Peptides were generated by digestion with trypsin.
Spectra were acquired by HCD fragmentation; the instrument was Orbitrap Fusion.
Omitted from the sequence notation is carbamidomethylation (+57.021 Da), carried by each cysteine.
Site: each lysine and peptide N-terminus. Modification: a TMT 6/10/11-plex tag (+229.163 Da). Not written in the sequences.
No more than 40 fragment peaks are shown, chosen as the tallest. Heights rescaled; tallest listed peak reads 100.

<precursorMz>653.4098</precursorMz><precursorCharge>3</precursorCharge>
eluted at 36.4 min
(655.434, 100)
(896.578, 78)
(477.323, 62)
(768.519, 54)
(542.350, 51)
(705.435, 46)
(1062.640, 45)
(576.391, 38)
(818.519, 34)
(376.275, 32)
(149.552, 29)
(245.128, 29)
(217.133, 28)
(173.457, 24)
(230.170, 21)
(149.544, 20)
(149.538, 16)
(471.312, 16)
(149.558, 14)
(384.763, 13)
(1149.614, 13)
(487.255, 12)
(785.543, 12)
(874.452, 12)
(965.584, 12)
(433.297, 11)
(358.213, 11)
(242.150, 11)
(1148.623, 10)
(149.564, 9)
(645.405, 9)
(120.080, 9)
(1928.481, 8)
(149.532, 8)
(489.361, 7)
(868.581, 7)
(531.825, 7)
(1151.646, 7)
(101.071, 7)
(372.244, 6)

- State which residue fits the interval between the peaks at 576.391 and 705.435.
  That is a gap of 129.044, so it matches glutamate (E) (residue mass 129.043).

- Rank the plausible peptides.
  AAVALLQPFLEVTK, confident

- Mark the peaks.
  655.434: b5
896.578: b7
477.323: y2
768.519: b6
542.350: b4
705.435: y4
1062.640: y7
576.391: y3
818.519: y5
376.275: y1
245.128: internal PF
217.133: internal PF-CO
230.170: whole tag
471.312: b3
487.255: internal PFLE
965.584: y6
358.213: internal PFL
242.150: internal LQ
120.080: F immonium
868.581: a7
531.825: y7 2+
101.071: Q immonium
372.244: b2

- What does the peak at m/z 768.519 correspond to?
  You are looking at b6 at m/z 768.519, which corresponds to the first 6 residues (AAVALL), charge 1+.

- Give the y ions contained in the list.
  y1, y2, y3, y4, y5, y6 and y7.

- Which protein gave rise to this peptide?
  L-xylulose reductase (DCXR, Q7Z4W1), residues 84 to 97.

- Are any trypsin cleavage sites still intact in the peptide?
  Count: 0.